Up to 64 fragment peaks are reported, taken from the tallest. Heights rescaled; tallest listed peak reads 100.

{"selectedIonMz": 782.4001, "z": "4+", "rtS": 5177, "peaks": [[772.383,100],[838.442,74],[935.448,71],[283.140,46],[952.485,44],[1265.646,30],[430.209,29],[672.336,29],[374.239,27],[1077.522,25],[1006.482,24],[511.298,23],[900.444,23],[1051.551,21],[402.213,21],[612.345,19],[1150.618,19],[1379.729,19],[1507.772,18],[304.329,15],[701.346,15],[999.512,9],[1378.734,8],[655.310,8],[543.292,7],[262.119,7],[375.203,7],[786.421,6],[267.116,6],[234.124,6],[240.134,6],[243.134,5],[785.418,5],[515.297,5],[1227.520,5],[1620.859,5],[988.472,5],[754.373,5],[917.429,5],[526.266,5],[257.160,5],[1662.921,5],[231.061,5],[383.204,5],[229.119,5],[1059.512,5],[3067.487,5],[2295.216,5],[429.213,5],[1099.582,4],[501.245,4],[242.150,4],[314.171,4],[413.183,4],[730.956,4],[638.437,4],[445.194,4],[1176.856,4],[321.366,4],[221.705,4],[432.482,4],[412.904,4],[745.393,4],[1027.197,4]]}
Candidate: KQTLDDAYAAPANFLEIDVVNPETHGLGK (confidence 0.99)
Calculated monoisotopic mass: 3125.5669 Da
Precursor mass error: +1.4 ppm
Matched intensity: 78%
Cleavages seen: 17 of 28
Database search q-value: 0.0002
Ion assignments:
229.119  internal LD
231.061  internal DD
234.124  internal NF-CO
240.134  b2-NH3
243.134  internal LE
257.160  b2
262.119  internal NF
283.140  internal PAN
314.171  internal DVV
374.239  y4
375.203  internal NFL
430.209  internal PANF
445.194  internal TLDD
511.298  y5
543.292  internal PANFL
612.345  y6
672.336  internal PANFLE
701.346  b6
754.373  b7-H2O
772.383  b7
838.442  y8
917.429  b8-H2O
935.448  b8
952.485  y9
988.472  b9-H2O
1006.482  b9
1051.551  y10
1059.512  b10-H2O
1077.522  b10
1150.618  y11
1265.646  y12
1378.734  y13
1507.772  y14
1620.859  y15

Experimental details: Digested with trypsin. Note that the instrument was Q Exactive.